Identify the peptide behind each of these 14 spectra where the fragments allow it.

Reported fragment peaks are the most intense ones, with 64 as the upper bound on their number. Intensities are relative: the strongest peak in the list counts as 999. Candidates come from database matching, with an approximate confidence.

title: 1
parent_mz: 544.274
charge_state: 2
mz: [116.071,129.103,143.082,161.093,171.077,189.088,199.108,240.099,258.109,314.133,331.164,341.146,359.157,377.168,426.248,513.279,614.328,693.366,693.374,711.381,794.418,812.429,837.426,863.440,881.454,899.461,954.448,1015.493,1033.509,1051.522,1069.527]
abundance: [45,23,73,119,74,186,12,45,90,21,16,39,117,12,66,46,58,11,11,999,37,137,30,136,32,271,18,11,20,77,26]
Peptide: STSTPTSPGPR
Match probability: 99%
Molecular formula: C44H74N14O18
Bonds covered: 6 of 10
Species: Homo sapiens
Observed mass: 1086.533 Da
Order taken from the database: S1-T2, P8-R11
Peak labels:
a2: 161.09
b2-H2O: 171.08
b2: 189.09
int(TP): 199.11
b3-H2O: 258.11
b4-H2O: 359.16
b4: 377.17
y4: 426.25
y5: 513.28
y6: 614.33
y7-H2O: 693.37
y7: 711.38
y8-H2O: 794.42
y8: 812.43
y9-H2O: 881.45
y9: 899.46

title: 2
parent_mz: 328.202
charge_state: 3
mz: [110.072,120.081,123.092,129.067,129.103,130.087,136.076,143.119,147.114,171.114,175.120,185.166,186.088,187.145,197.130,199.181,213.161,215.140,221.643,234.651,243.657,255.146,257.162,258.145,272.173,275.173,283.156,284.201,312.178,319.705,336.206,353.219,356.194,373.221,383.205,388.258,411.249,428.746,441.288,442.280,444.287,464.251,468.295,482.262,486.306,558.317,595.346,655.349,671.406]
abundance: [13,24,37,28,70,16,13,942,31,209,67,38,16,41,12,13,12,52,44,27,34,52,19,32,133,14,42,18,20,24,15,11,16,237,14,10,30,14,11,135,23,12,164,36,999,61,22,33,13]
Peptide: [Gln->pyro-Glu]-QKELLLQK
Match probability: 90%
Molecular formula: C45H79N11O13
Bonds covered: 4 of 7
Species: Homo sapiens
Observed mass: 981.584 Da
Order taken from the database: Q1-L4
Peak labels:
y1-H2O: 129.10
y1-NH3: 130.09
y1: 147.11
y2-H2O: 257.16
y2-NH3: 258.15
y2: 275.17
y3: 388.26
b4-H2O: 464.25
b4: 482.26
b5: 595.35

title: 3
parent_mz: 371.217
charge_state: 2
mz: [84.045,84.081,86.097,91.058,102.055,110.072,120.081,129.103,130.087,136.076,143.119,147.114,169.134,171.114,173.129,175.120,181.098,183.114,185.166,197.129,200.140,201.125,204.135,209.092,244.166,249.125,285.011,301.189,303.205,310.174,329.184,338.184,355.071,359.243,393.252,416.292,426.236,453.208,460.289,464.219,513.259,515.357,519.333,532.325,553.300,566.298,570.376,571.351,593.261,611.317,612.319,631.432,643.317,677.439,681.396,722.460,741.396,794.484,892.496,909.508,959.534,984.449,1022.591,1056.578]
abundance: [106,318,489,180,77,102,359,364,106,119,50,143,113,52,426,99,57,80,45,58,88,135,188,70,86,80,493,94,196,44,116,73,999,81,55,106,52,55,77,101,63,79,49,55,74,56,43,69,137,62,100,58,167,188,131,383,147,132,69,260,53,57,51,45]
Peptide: TVHTGVK
Match probability: 90%
Molecular formula: C32H56N10O10
Bonds covered: 4 of 6
Species: Homo sapiens
Observed mass: 740.419 Da
Order taken from the database: T1-V2, G5-V6
Peak labels:
imm(K-NH3): 84.08
imm(H): 110.07
y1-H2O: 129.10
y1-NH3: 130.09
y1: 147.11
a2: 173.13
b2-H2O: 183.11
b2: 201.13
y3: 303.21
b3: 338.18

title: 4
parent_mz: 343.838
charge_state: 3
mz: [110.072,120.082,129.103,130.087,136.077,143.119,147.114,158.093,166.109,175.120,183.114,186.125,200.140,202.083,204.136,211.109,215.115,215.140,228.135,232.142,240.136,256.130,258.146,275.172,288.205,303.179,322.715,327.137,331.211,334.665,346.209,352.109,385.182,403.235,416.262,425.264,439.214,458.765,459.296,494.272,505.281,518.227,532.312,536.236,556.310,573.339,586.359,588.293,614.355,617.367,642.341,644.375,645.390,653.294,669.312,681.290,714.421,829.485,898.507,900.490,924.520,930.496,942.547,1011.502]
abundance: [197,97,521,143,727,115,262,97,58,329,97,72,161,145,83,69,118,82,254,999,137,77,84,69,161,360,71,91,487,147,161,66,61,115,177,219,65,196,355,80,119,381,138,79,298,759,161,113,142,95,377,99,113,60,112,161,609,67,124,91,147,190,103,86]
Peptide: EKYDYVGR
Match probability: 99%
Molecular formula: C46H68N12O15
Bonds covered: 6 of 7
Species: Homo sapiens
Observed mass: 1028.492 Da
Order taken from the database: E1-K2
Peak labels:
imm(Y): 136.08
y1-NH3: 158.09
y3++: 166.11
y1: 175.12
b3++: 211.11
y2-NH3: 215.12
y2: 232.14
b2-H2O: 240.14
b2: 258.15
y3: 331.21
y4: 494.27
b4-H2O: 518.23
b4: 536.24
b5-H2O: 681.29

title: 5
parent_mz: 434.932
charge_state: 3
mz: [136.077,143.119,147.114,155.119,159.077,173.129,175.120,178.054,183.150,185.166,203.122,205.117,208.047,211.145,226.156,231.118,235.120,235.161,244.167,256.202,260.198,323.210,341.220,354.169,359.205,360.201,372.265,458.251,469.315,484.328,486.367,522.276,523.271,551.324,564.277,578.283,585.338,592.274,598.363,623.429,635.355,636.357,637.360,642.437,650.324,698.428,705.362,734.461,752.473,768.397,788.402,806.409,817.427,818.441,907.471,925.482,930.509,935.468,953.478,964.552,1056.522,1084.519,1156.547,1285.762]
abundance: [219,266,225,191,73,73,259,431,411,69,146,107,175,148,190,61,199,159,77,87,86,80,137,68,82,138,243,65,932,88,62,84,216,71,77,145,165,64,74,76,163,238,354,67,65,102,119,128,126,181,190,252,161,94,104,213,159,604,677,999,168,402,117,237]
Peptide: KPIPDEHLILK
Match probability: 99%
Molecular formula: C61H103N15O16
Bonds covered: 8 of 10
Species: Homo sapiens
Observed mass: 1301.774 Da
Order taken from the database: K1-P2, P4-D5
Peak labels:
y1: 147.11
b2: 226.16
y2: 260.20
y4: 486.37
b5: 551.32
y5: 623.43
y6-H2O: 734.46
y6: 752.47
b7: 817.43
b8: 930.51
y8: 964.55

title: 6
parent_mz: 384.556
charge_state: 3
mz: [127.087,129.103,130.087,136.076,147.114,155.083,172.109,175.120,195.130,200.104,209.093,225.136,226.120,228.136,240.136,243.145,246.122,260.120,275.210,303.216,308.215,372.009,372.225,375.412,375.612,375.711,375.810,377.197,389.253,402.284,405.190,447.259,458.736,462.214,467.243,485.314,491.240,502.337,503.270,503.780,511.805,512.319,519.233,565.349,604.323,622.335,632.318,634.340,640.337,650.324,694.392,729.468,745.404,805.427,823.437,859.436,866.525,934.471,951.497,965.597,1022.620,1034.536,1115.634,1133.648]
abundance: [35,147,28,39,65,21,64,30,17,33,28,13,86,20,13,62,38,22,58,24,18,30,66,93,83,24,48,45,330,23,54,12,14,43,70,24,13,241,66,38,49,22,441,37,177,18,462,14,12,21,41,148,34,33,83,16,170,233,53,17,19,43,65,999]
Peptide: EGVHGGLINKK
Match probability: 99%
Molecular formula: C50H86N16O15
Bonds covered: 9 of 10
Species: Homo sapiens
Observed mass: 1150.646 Da
Order taken from the database: none
Peak labels:
y1-H2O: 129.10
y1-NH3: 130.09
y1: 147.11
y3++: 195.13
int(IN): 228.14
int(NK): 243.15
b6-H2O++: 260.12
y2: 275.21
y5++: 308.22
y3-NH3: 372.23
y3: 389.25
b4-H2O: 405.19
b5-H2O: 462.21
y4-NH3: 485.31
y4: 502.34
b10++: 503.27
y10++: 511.81
b6-H2O: 519.23
a7: 622.34
b7-H2O: 632.32
b7: 650.32
y7: 729.47
b8-H2O: 745.40
b9-H2O: 859.44
y8: 866.53
y9: 965.60
y10: 1022.62

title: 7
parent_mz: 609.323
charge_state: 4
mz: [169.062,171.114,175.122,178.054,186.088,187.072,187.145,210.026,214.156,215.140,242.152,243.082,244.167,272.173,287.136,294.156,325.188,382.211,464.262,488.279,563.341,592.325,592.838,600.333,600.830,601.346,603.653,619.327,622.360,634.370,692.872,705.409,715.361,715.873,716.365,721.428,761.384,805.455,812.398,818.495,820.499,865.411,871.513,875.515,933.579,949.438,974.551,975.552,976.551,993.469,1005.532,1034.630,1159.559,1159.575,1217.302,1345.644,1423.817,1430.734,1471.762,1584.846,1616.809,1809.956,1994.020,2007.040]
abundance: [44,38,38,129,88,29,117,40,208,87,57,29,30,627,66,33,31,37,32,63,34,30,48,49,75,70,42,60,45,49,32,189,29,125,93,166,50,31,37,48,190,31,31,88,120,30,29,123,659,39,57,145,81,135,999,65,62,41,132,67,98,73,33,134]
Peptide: GIVGHVAALGEPLNIKDAYEDPR
Match probability: 99%
Molecular formula: C108H172N30O34
Bonds covered: 11 of 22
Species: Homo sapiens
Observed mass: 2433.263 Da
Order taken from the database: G1-I2, V3-H5, P12-I15, K16-D21
Peak labels:
b2: 171.11
y1: 175.12
int(VAA): 242.15
y2: 272.17
int(VGH): 294.16
int(PLN): 325.19
b5: 464.26
b6: 563.34
b7: 634.37
b8: 705.41
y12++: 715.87
b9: 818.50
b10: 875.52
y8: 993.47
b15-H2O: 1423.82
y12: 1430.73
y14: 1616.81

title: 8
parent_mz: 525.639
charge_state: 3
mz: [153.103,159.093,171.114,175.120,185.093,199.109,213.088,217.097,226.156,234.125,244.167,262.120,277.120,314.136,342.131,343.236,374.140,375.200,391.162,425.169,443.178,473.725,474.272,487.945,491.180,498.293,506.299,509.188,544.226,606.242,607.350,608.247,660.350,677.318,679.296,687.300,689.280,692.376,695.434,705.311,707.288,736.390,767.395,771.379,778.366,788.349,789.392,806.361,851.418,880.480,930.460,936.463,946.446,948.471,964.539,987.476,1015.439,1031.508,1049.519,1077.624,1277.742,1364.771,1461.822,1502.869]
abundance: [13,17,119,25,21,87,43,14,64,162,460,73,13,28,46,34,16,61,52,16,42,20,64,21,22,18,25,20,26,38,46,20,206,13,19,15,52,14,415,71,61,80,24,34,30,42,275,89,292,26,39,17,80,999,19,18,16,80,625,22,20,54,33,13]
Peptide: LPSSLLGPDPRPGLR
Match probability: 90%
Molecular formula: C70H119N21O20
Bonds covered: 7 of 14
Species: Homo sapiens
Observed mass: 1573.895 Da
Order taken from the database: S4-L5, G7-D9, P10-L14
Peak labels:
y1: 175.12
y14+++: 487.95
b5: 498.29
y6: 695.43
b9: 880.48
y9: 964.54
y10: 1077.62
y12: 1277.74
y13: 1364.77
y14: 1461.82

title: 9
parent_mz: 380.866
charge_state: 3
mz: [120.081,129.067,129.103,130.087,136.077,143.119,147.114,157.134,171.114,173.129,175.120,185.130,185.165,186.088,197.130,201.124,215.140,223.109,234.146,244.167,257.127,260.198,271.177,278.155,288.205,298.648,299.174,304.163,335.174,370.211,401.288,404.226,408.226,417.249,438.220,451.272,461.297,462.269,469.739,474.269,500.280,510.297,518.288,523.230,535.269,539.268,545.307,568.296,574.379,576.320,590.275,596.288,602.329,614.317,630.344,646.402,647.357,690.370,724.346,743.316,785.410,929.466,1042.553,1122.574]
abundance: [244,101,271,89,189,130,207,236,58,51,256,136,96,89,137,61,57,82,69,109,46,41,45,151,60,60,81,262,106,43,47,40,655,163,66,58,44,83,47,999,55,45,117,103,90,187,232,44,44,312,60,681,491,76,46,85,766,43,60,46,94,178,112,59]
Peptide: EAHLAAMLER
Match probability: 60%
Runners-up: WIAHDTEIR (5%)
Observed mass: 1139.576 Da
Peak labels (best match):
y1: 175.12
y2: 304.16
y3: 417.25
y6: 690.37
b7: 724.35

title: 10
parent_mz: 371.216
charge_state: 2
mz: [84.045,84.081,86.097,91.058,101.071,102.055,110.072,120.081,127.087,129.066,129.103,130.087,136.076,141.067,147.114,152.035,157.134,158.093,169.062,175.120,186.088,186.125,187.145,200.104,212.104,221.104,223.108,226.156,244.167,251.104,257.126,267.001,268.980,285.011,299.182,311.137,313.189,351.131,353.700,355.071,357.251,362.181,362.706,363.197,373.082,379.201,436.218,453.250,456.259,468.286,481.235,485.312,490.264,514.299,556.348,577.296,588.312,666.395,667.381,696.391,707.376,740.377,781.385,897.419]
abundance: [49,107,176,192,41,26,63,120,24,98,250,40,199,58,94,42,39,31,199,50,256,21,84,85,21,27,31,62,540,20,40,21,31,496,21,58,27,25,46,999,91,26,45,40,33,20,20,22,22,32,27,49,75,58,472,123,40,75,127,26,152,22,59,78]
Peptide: GQAQIPK
Match probability: 98%
Molecular formula: C32H56N10O10
Bonds covered: 5 of 6
Species: Homo sapiens
Observed mass: 740.417 Da
Order taken from the database: G1-Q2
Peak labels:
imm(Q-NH3): 84.05
imm(K-NH3): 84.08
imm(L/I): 86.10
imm(Q): 101.07
y1-H2O: 129.10
y1-NH3: 130.09
y1: 147.11
a2: 158.09
b2-NH3: 169.06
b2: 186.09
y2-H2O: 226.16
y2: 244.17
b3: 257.13
int(AQI): 313.19
y3: 357.25
prec-NH3++: 362.71
y4-NH3: 468.29
y4: 485.31
y5: 556.35
y6-NH3: 667.38

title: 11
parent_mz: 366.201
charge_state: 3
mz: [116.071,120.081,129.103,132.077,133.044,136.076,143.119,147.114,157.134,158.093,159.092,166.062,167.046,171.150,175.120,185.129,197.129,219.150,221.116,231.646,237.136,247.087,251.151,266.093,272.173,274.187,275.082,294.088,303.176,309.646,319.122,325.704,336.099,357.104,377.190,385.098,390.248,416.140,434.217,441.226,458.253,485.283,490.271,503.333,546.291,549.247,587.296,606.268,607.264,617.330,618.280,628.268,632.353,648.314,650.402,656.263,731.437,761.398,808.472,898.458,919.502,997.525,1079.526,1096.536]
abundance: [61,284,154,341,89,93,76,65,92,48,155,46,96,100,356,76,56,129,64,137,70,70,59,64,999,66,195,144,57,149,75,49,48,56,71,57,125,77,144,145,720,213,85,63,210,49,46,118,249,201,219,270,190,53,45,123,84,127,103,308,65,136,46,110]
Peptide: KSELAQHQR
Match probability: 55%
Observed mass: 1095.581 Da
Peak labels:
y1-NH3: 158.09
y1: 175.12
y2: 303.18
y7++: 441.23
b4: 458.25

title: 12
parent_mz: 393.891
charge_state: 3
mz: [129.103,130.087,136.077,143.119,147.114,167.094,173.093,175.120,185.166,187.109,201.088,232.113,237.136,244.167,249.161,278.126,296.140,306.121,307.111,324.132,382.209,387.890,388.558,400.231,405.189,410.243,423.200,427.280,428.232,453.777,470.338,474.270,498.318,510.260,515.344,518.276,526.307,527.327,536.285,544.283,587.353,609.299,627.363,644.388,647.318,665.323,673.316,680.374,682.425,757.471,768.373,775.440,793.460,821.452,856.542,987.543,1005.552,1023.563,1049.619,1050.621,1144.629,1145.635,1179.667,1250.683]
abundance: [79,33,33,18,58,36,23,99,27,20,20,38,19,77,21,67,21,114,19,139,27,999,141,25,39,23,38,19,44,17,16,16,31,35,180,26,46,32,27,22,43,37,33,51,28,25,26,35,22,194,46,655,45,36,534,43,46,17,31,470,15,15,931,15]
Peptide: ELGHRLEGLR
Match probability: 55%
Observed mass: 1178.651 Da
Peak labels:
y1: 175.12
prec-H2O+++: 387.89
y4: 474.27
y5: 587.35
b9-H2O: 987.54
b9: 1005.55
y9: 1050.62
prec: 1179.67

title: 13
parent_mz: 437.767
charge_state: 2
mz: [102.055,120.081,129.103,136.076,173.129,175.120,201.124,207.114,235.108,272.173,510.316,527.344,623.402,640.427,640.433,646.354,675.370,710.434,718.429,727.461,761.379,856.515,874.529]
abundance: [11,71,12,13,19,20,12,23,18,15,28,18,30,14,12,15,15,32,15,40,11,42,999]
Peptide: RFVSIPR
Match probability: 90%
Molecular formula: C40H67N13O9
Bonds covered: 3 of 6
Species: Homo sapiens
Observed mass: 873.519 Da
Order taken from the database: F2-I5
Peak labels:
imm(F): 120.08
y1: 175.12
y2: 272.17
y6: 718.43
prec: 874.53

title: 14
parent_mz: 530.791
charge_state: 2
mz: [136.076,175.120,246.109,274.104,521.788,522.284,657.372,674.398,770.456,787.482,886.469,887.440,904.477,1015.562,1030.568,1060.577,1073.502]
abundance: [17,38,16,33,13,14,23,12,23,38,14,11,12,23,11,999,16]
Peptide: KTEEELRR
Match probability: 55%
Observed mass: 1059.567 Da
Peak labels:
y1: 175.12
prec-H2O++: 521.79
prec-NH3++: 522.28
b7: 886.47
prec: 1060.58

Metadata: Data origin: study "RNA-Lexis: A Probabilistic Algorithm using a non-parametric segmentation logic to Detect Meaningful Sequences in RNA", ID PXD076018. The sample was taken from Homo sapiens. Proteins were cut into peptides with trypsin. Spectrometer: Orbitrap Exploris 480. Fragment m/z values are singly charged equivalents where a charge could be assigned, and as recorded otherwise.